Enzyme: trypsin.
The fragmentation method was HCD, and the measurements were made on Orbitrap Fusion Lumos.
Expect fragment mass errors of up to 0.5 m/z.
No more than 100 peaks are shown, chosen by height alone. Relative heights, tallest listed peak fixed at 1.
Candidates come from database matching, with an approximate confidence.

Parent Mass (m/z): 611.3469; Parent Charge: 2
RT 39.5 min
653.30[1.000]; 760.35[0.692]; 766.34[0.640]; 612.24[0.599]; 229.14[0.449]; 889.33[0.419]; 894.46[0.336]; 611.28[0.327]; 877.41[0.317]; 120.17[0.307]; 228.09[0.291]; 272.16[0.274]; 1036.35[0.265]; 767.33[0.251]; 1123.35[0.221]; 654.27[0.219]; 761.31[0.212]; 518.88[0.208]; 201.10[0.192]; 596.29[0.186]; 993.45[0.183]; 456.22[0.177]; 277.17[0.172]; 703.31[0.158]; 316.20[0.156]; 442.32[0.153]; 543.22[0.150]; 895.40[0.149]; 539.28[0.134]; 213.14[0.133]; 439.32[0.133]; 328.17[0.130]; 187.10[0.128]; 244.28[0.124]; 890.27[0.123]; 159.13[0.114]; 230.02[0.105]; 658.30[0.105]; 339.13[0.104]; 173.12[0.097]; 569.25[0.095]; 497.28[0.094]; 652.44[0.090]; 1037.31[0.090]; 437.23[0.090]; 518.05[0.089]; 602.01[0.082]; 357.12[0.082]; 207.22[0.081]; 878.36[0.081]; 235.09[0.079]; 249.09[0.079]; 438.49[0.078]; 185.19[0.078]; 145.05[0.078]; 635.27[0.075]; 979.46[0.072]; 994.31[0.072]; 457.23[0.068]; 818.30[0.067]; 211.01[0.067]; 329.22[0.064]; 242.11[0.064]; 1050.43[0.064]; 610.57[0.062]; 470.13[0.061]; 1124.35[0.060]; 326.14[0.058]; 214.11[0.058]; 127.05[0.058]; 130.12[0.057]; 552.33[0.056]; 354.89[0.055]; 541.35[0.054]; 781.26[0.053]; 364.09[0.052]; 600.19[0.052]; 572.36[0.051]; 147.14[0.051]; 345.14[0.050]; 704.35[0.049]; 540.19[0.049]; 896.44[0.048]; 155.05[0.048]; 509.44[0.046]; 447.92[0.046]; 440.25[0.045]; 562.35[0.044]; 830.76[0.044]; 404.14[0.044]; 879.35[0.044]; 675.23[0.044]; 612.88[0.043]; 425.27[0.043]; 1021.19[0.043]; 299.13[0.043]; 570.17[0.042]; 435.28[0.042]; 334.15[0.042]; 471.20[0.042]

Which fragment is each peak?
y1 +R[+10.0083] 185.19, y4 +GSL 442.32, y5 +P 539.28, y6 +G 596.29, y7 +G 653.30, y8 +I 766.34, y9 +Q 894.46, y10 +V 993.45, y10++ 497.28, b2 +VE 229.14, b3 +V 328.17, b4 +Q 456.22, b5 +I 569.25, y4-NH3 425.27, y7-H2O 635.27, y9-NH3 877.41, b2-H2O 211.01, b5-NH3 552.33, a2 201.10, a5 541.35, b4 iso1 457.23, y5 iso1 540.19, b5 iso1 570.17, y7 iso1 654.27, y8 iso1 767.33, y9-NH3 iso1 878.36, y9 iso1 895.40, y10 iso1 994.31

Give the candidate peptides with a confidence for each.
  VEVQIGGPGSLR[+10.0083] - very strong

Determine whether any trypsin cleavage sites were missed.
Zero missed sites.

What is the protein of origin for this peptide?
Lysyl oxidase homolog (A0A8D1FPB2), residues 442 to 453 (not unique: other genes encoding it, 8).